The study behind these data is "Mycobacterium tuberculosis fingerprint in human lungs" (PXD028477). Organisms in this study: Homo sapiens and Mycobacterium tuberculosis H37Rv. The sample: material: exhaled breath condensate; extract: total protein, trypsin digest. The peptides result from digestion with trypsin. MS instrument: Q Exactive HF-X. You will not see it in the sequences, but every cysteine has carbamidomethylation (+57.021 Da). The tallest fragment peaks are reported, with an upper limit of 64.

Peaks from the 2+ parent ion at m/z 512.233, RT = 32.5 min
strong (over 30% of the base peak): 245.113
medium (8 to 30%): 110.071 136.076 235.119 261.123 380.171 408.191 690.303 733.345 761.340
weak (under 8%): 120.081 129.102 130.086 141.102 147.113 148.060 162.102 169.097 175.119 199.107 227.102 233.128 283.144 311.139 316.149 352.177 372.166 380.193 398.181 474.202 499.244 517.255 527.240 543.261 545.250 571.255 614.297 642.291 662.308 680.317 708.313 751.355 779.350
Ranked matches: {"YFHAPYPE": "very likely, 90%"}
PTMs: none
Measured neutral mass: 1022.451 Da
Peak labels: y1 148.060, y2 245.113, b2 311.139, b6 779.350, y2-H2O 227.102, b6-H2O 761.340, a2 283.144, a6 751.355, int. AP-CO 141.102, int. AP 169.097, int. PY-CO 233.128, int. PY 261.123, imm. H 110.071, imm. F 120.081, imm. Y 136.076